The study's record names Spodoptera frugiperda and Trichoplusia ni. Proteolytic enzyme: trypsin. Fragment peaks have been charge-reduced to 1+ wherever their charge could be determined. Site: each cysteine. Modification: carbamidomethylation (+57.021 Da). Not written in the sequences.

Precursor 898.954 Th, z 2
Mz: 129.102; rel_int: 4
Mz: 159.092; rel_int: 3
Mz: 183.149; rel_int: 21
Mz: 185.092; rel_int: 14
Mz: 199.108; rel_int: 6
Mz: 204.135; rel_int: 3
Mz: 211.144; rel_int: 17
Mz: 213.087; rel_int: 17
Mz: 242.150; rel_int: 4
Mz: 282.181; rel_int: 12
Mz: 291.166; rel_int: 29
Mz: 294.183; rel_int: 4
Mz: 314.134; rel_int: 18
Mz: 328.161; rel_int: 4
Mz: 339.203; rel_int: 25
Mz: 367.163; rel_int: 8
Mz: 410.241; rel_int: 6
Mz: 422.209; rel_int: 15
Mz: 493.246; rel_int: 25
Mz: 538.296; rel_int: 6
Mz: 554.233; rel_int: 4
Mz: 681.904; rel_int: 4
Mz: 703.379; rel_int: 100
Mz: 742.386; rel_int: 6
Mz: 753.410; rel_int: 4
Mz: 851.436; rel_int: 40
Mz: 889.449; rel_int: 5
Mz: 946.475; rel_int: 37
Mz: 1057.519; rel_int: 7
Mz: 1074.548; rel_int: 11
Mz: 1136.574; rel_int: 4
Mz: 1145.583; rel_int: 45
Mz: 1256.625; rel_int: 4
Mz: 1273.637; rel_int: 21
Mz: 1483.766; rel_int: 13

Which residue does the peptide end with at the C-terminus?
Lysine, i.e. K.

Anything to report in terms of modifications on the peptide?
None to report.

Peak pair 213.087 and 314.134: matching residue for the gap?
Peak-to-peak difference 101.047; matches threonine (T), residue mass 101.048.

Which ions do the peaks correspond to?
204.135 = y2 +GK, 291.166 = y3 +S, 422.209 = y4 +M, 493.246 = y5 +A, 703.379 = y7 +PI, 889.449 = y8 +W, 946.475 = y9 +G, 1074.548 = y10 +Q, 1145.583 = y11 +A, 1273.637 = y12 +Q, 1483.766 = y14 +PI, 742.386 = y14 2+, 213.087 = b2 +DP, 314.134 = b3 +T, 851.436 = b8, 129.102 = y1-H2O, 1057.519 = y10-NH3, 1256.625 = y12-NH3, 185.092 = a2, 183.149 = int(PI-CO), 199.108 = int(PT), 211.144 = int(PI), 242.150 = int(IQ), 282.181 = int(PIA), 328.161 = int(QAQ), 339.203 = int(PIQ), 410.241 = int(PIQA), 538.296 = int(PIQAQ), 159.092 = immonium W

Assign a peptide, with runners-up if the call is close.
DPTPIQAQGWPIAMSGK
Confidence: very strong
Also possible: none in contention

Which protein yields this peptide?
RNA helicase (SFRICE_022835, A0A2H1WYV6, Spodoptera frugiperda), residues 151 to 167; it is shared, with other genes numbering 3.

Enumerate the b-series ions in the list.
b2, b3 and b8.

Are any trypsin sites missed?
Missed sites: 0.